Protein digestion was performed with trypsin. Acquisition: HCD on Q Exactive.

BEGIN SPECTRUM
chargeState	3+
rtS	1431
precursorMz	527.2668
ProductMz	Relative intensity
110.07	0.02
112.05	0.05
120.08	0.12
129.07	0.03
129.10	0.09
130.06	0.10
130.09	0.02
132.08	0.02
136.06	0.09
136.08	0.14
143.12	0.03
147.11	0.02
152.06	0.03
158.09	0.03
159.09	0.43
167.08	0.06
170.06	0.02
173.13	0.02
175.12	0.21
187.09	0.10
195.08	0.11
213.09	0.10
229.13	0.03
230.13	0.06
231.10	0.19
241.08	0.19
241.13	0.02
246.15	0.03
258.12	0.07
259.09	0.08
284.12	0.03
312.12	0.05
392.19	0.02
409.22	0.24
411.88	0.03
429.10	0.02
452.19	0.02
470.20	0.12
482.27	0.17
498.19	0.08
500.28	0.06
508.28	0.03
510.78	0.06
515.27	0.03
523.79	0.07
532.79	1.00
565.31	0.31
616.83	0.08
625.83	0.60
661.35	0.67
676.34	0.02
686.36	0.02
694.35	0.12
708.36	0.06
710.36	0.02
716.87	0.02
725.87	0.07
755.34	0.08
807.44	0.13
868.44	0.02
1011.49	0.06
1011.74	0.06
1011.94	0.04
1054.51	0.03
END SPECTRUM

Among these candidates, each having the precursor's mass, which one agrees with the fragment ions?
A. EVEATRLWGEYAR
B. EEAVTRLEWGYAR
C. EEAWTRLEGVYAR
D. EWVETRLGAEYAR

Candidate C: EEAWTRLEGVYAR. The b and y ion matches total 5 for A, 7 for B, 13 for C and 4 for D.

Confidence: confident, 99%
Identified fragments: 136.08 Y immonium | 158.09 y(1)-NH3 | 159.09 W immonium | 175.12 y(1) | 229.13 y(2)-NH3 | 230.13 int. AW-CO | 231.10 a(2) | 241.08 b(2)-H2O | 246.15 y(2) | 258.12 int. AW | 259.09 b(2) | 312.12 b(3)-H2O | 392.19 y(3)-NH3 | 409.22 y(3) | 482.27 y(8)^2 | 498.19 b(4)-H2O | 500.28 int. TRLE | 508.28 y(4) | 515.27 int. AWTR | 523.79 y(9)-H2O^2 | 532.79 y(9)^2 | 565.31 y(5) | 616.83 y(10)-H2O^2 | 625.83 y(10)^2 | 661.35 y(11)^2 | 676.34 y(6)-H2O | 694.35 y(6) | 716.87 y(12)-H2O^2 | 725.87 y(12)^2 | 755.34 b(6)-H2O | 807.44 y(7)